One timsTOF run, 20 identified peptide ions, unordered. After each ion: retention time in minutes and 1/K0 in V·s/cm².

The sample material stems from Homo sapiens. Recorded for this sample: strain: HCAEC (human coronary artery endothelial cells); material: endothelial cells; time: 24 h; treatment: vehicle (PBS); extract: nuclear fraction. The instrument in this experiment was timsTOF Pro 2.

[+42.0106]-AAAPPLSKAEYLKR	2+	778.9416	21.7	1.085
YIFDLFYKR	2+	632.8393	40.9	0.962
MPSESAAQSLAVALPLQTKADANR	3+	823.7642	36.8	1.074
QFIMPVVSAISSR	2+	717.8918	43.2	1.001
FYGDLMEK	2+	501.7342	22.8	0.841
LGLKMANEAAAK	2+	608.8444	13.5	0.951
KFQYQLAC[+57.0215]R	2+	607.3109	13.5	0.917
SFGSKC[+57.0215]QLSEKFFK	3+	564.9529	20.1	0.834
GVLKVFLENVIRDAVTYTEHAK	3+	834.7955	51.1	1.066
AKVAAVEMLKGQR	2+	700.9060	12.8	1.039
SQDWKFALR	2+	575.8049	23.1	0.893
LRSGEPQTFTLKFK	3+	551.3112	21.4	0.869
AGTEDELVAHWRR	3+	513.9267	17.2	0.793
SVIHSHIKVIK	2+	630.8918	8.9	0.981
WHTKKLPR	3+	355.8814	7.0	0.710
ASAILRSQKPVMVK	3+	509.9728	12.4	0.867
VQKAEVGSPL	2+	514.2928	14.6	0.827
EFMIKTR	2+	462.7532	13.0	0.833
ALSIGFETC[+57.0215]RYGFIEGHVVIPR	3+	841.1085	41.6	1.073
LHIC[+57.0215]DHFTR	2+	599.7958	12.4	0.929